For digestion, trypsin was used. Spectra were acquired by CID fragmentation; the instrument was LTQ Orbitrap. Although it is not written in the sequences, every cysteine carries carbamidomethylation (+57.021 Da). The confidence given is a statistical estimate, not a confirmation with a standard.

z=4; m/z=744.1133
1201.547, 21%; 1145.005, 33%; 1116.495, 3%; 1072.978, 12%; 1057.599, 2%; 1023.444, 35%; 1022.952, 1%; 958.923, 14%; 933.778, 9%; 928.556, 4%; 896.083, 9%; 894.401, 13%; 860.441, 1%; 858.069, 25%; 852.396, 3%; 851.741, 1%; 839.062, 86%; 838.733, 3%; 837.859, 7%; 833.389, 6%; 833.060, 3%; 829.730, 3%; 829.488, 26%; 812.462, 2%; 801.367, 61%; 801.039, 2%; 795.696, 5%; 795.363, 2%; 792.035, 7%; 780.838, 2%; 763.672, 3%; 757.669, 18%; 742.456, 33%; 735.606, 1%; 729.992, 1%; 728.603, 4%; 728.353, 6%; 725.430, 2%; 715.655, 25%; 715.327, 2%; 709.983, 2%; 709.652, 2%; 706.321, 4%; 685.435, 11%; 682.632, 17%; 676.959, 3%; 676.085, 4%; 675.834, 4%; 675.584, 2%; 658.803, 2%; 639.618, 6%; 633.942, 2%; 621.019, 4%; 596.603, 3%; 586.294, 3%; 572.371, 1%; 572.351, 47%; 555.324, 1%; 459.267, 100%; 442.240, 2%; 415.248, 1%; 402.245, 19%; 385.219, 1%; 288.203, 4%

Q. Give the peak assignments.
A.
288.203,y2
402.245,y3
459.267,y4
572.351,y5
685.435,y6
742.456,y7
829.488,y8
415.248,y8++
928.556,y9
1057.599,y10
586.294,b5
658.803,b11++
780.838,b13++
837.859,b14++
894.401,b15++
596.603,b15+++
958.923,b16++
639.618,b16+++
1023.444,b17++
682.632,b17+++
1072.978,b18++
715.655,b18+++
1116.495,b19++
1145.005,b20++
763.672,b20+++
1201.547,b21++
801.367,b21+++
839.062,b22+++
858.069,b23+++
896.083,b24+++
933.778,b25+++
385.219,y3-NH3
442.240,y4-NH3
555.324,y5-NH3
725.430,y7-NH3
812.462,y8-NH3

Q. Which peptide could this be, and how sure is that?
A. RVTNDARENEMDENLEQ(+0.98)VSGIIGNLR (prob. 0.99)

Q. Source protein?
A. Synaptosomal-associated protein 25 (Snap25, P60879), residues 136 to 161.

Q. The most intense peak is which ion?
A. The peak at m/z 459.267 is assigned to y4, which represents the last 4 residues (GNLR), charge 1+.